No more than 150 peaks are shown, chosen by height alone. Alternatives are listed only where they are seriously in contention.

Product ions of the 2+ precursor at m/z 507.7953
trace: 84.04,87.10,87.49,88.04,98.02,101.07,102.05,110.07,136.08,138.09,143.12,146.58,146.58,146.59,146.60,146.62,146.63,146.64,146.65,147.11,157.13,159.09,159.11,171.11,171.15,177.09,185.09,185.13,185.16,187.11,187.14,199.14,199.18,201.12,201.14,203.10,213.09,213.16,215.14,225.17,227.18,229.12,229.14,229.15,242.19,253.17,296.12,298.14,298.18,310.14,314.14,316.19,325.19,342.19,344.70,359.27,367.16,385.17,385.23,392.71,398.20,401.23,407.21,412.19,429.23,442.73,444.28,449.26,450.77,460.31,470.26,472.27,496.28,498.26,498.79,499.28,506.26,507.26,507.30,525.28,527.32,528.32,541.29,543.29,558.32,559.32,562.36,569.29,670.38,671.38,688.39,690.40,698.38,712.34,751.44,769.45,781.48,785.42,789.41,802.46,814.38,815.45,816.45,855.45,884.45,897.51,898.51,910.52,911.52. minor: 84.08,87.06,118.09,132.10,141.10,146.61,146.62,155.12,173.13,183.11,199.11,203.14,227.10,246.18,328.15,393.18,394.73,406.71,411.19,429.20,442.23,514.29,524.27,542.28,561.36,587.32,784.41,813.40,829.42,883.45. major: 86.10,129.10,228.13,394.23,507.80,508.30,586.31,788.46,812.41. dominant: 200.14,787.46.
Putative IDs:
#1 NLPETTIKV - very strong
Chemical formula: C45H79N11O15 | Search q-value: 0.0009 | Observed mass: 1013.576 Da
Assignments:
118.09  y1
246.18  y2
359.27  y3
460.31  y4
561.36  y5
690.40  y6
787.46  y7
394.23  y7++
450.77  y8++
228.13  b2
325.19  b3
897.51  b8
449.26  b8++
229.15  y2-NH3
769.45  y7-H2O
385.23  y7-H2O++
87.06  a1
200.14  a2
498.79  parent-H2O++
499.28  parent-NH3++
507.80  parent++
185.09  int. TT-H2O
187.14  int. TI-CO
199.11  int. PE-CO
203.10  int. TT
215.14  int. TI
227.10  int. PE
242.19  int. IK
298.18  int. TTI-H2O
310.14  int. PET-H2O
316.19  int. TTI
328.15  int. PET
429.20  int. PETT
542.28  int. PETTI
670.38  int. PETTIK
84.04  E-H2O immonium
84.08  K-NH3 immonium
86.10  L/I immonium
102.05  E immonium
87.10  L/I immonium isotope
201.14  a2 isotope
229.14  b2 isotope
394.73  y7++ isotope
508.30  parent++ isotope
543.29  int. PETTI isotope
562.36  y5 isotope
671.38  int. PETTIK isotope
788.46  y7 isotope
898.51  b8 isotope
Probably co-isolated: RLMANPEAL (2+), giving y1 132.10, y2 203.14, b3 401.23, y4 429.23, b4 472.27, b5 586.31, b7 812.41, b8 883.45

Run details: The sample is from Homo sapiens. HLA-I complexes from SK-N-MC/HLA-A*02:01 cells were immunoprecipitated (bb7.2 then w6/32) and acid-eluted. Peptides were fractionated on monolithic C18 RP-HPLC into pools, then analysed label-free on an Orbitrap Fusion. There was no protease digestion in this experiment. Fragmentation: HCD; instrument: Orbitrap Fusion.